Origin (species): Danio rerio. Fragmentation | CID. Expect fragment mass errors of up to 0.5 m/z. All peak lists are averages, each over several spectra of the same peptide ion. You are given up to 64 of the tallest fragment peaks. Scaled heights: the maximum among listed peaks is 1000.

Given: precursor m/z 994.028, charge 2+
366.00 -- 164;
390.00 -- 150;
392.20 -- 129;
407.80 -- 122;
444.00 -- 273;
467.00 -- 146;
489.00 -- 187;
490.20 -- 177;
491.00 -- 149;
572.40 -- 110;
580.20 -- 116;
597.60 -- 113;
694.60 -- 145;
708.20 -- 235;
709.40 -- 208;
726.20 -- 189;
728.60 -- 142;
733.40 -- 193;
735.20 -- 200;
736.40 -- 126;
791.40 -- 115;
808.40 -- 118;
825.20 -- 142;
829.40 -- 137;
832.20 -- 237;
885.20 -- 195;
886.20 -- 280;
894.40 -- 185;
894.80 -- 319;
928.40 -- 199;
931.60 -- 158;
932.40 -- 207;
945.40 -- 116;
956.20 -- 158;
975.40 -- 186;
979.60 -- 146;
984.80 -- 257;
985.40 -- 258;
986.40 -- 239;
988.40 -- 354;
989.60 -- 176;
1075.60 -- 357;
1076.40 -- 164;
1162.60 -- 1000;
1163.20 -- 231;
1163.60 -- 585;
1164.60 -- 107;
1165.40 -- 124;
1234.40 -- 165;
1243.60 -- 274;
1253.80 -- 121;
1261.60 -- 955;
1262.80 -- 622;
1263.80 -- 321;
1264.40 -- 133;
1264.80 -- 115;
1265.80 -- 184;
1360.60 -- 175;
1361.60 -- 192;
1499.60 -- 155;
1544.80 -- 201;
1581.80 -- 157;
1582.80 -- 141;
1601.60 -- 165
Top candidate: LSQGGPSVVSSGPVFVVQDK
Confidence in the match: near certain
Modifications: none; Molecular formula: C88H143N23O29; Matched intensity: 40%; Residues whose order the peaks leave open: L1-G4, P6-S7, P13-V14, F15-V16, Q18-K20
Identified fragments: y3 390.00; y4 489.00; b8-H2O 708.20; b8 726.20; y6 735.20; b9-NH3 808.40; b9 825.20; b10-H2O or y18 2+ 894.40; y8 931.60; precursor-H2O 2+ 984.80; y9 988.40; y9 M+1 989.60; y10 1075.60; y10 M+1 1076.40; y11 1162.60; y12-H2O 1243.60; y12 1261.60; y13 1360.60; y15 1544.80; y16 1601.60